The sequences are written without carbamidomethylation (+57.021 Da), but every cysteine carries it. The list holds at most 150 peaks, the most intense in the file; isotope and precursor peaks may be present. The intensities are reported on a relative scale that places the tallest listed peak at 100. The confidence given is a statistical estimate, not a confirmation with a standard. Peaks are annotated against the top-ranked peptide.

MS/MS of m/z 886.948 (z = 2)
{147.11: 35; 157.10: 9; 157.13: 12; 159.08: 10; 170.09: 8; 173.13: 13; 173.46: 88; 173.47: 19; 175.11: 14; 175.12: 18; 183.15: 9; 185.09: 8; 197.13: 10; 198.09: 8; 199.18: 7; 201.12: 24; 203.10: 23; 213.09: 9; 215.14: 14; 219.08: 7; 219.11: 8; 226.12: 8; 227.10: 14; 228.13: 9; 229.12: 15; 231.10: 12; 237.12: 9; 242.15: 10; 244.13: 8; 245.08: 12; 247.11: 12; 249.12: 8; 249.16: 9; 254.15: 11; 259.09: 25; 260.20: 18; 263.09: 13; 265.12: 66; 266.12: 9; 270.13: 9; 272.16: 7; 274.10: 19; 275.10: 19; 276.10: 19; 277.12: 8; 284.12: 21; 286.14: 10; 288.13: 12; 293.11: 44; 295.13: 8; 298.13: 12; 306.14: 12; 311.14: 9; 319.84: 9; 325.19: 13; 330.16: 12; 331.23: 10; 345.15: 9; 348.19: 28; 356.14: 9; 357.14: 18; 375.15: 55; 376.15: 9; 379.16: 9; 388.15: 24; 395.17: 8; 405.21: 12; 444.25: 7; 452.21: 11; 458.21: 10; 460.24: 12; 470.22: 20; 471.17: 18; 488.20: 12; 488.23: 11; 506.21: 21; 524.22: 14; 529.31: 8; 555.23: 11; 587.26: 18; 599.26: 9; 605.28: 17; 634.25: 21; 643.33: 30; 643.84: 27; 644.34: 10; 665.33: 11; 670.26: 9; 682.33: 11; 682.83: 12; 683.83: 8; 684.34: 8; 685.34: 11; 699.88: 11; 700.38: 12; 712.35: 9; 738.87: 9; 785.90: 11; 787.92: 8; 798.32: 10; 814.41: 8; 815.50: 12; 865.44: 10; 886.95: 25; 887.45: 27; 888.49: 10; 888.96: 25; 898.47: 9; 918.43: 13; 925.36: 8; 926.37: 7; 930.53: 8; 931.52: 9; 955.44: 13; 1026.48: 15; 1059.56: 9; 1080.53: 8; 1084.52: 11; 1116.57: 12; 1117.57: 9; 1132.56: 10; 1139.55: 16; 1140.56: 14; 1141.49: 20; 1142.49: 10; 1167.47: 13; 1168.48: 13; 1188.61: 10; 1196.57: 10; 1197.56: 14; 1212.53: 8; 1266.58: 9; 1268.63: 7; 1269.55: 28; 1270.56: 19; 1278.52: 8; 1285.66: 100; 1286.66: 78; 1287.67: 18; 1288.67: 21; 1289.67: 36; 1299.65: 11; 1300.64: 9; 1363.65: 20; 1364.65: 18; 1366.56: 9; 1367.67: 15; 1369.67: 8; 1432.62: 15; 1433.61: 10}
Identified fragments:
- y1, 147.11
- a2, 175.11
- b2-18, 185.09
- b2, 203.10
- y2, 260.20
- internal TGD, 274.10
- internal GDL, 286.14
- y3, 331.23
- internal PEE, 356.14
- b4-18, 357.14
- b4, 375.15
- b4+i, 376.15
- a5, 460.24
- b5-18, 470.22
- internal PEED, 471.17
- b5, 488.23
- internal PEEDK, 599.26
- y11^2, 643.33
- y11^2+i, 643.84
- y11^2+2i, 644.34
- y12^2, 699.88
- y12^2+i, 700.38
- internal PEEDKL, 712.35
- y14^2, 785.90
- y7, 815.50
- precursor^2, 886.95
- precursor^2+i, 887.45
- y8, 930.53
- y9, 1059.56
- y10, 1188.61
- y11-17, 1268.63
- y11, 1285.66
- y11+i, 1286.66
- y11+2i, 1287.67
- y11+3i, 1288.67
Leading candidate: TTGDLPEEDKLNEALK (prob. 99%)
Formula: C75H125N19O30 | Calculated mass: 1771.8840 Da | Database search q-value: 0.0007 | Stretches of unproven order: G3-D4, K10-E13

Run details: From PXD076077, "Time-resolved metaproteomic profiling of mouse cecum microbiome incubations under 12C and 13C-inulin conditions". The protease used was trypsin. Instrument used: Orbitrap Fusion. Fragmentation used: HCD.